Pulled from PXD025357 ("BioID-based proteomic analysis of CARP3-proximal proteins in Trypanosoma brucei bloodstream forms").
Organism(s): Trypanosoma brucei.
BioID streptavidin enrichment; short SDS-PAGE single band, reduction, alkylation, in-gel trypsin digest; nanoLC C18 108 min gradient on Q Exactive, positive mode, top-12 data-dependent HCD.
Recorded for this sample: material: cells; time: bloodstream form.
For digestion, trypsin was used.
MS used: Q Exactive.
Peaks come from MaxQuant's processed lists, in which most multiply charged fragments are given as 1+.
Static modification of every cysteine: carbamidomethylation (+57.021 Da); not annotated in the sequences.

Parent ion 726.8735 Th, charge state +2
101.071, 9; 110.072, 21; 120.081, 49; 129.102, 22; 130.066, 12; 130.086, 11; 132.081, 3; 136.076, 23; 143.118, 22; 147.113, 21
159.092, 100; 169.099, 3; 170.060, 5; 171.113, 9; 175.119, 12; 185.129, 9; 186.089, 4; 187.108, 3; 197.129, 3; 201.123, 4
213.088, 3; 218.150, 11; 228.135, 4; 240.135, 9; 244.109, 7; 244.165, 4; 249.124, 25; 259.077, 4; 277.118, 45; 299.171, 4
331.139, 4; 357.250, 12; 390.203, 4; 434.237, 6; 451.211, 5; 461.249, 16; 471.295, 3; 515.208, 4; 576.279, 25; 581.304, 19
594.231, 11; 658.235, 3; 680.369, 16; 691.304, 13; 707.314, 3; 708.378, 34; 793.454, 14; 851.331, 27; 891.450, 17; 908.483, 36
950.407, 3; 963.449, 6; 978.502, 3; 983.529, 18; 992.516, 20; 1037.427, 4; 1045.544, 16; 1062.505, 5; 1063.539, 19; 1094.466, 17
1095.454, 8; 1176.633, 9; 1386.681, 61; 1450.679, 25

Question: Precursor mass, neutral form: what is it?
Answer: Subtract 1.00728 from the m/z and multiply the result by 2: 1451.732 Da.

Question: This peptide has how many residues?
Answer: Residue count: 13.

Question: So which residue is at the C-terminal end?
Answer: The residue is lysine (K).

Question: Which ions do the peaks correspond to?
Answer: 120.081 (F immonium), 277.118 (b2), 249.124 (a2), 129.102 (y1-H2O), 147.113 (y1), 992.516 (y9), 1063.539 (y10), 891.450 (y8), 1045.544 (y10-H2O), 357.250 (y3), 130.086 (y1-NH3), 1176.633 (y11), 390.203 (b3), 471.295 (y4)

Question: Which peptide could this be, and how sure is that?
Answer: FEIATGESFNPIK [near certain]